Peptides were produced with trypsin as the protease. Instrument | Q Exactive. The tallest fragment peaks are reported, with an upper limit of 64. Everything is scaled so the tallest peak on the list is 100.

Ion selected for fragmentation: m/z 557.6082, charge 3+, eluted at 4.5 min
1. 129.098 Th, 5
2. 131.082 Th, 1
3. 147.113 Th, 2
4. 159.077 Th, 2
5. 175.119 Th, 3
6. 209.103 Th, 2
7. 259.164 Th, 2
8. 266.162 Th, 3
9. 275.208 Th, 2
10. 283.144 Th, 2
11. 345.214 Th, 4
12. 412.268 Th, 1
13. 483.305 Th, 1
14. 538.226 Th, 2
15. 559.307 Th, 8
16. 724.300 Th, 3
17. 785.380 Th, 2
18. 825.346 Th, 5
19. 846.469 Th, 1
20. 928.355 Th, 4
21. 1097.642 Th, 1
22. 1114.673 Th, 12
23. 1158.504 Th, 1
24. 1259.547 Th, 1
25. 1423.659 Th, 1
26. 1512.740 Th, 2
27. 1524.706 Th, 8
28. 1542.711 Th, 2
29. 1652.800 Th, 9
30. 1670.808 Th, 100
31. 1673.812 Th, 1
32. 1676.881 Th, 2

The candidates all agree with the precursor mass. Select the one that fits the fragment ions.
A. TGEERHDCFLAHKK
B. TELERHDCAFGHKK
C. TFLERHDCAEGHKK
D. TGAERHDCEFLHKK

A
The number of matched b and y ions is 12 for A, 6 for B, 6 for C and 8 for D.

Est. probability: 0.99
Peak identities:
a2 131.082
y1 147.113
b2 159.077
y2 275.208
y3 412.268
y4 483.305
y13²⁺ 785.380
b7 825.346
y7 846.469
b8 928.355
b11 1259.547
y12 1512.740
b13 1524.706
precursor 1670.808